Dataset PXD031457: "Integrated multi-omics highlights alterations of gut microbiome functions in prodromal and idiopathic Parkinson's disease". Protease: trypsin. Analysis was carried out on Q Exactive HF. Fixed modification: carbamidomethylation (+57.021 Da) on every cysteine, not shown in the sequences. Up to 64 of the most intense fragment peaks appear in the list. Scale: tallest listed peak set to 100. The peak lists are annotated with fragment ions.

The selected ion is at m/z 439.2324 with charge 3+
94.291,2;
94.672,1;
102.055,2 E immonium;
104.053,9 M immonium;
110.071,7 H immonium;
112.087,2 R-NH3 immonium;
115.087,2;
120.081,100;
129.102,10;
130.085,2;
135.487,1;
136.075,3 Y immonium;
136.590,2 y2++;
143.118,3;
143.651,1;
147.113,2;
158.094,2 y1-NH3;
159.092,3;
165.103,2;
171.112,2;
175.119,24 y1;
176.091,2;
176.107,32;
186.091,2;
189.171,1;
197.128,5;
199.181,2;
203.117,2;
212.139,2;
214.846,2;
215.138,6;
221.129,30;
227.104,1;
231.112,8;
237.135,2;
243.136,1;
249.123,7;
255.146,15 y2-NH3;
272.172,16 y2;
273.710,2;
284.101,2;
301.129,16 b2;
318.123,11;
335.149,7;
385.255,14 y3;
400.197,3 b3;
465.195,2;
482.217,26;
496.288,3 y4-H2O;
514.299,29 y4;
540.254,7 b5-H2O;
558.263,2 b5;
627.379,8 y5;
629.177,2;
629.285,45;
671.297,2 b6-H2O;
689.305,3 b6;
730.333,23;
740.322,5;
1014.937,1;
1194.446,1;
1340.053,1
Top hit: YHVGTMIEIPR
Est. probability: 0.99
Modified residues: none | Formula: C59H94N16O16S | Calculated mass: 1314.6754 Da | Precursor error: -0.1 ppm | Explained intensity: 32% | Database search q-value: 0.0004 | Measured neutral mass: 1314.675 Da | Order not shown by the fragments: Y1-H2, G4-T5